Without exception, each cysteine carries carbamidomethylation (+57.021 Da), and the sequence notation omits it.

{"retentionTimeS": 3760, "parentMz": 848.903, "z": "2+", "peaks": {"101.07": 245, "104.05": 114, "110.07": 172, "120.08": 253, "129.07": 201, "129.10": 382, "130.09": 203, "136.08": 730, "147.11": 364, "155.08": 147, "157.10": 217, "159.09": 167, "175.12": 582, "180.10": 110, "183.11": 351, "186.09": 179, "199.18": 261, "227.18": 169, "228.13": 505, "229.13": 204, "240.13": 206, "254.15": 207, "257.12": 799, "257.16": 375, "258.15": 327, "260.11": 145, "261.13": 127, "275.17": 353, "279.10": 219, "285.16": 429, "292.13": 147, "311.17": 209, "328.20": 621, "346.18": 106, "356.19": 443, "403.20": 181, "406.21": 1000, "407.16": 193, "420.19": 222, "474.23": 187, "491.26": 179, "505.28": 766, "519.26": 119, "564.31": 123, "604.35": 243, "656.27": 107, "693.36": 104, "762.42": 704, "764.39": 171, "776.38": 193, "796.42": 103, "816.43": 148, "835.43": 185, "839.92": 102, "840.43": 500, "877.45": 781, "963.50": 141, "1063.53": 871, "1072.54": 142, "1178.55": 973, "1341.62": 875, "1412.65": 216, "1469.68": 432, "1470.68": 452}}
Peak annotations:
147.11 → y1 +K
275.17 → y2 +Q
406.21 → y3 +M
505.28 → y4 +V
604.35 → y5 +V
762.42 → y7 +GT
877.45 → y8 +N(+0.98)
1063.53 → y9 +W
1178.55 → y10 +D
1341.62 → y11 +Y
1412.65 → y12 +A
1469.68 → y13 +G
129.07 → b2 +GA
228.13 → b3 +V
285.16 → b4 +G
356.19 → b5 +A
519.26 → b6 +Y
129.10 → y1-H2O
130.09 → y1-NH3
257.16 → y2-H2O
258.15 → y2-NH3
101.07 → a2
328.20 → a5
491.26 → a6
157.10 → int. VG
260.11 → int. MQ
279.10 → int. YD
292.13 → int. GAY
407.16 → int. GAYD
104.05 → imm M
136.08 → imm Y
159.09 → imm W
1470.68 → y13 13C
Best match: GAVGAYDWN(+0.98)GTVVMQK (secure)
PTMs: deamidation on N9
Explained intensity: 68%
Bonds covered: 13 of 15
Protein match: Integrin alpha-1 (ITGA1, P56199)
Residues: 394-409
Residues the ladder does not order: G1-A2, G10-T11

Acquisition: The material is from Homo sapiens. Experimental condition: material: kidney tissue; method: LC-MS/MS, Q Exactive HF. Fragmented by HCD.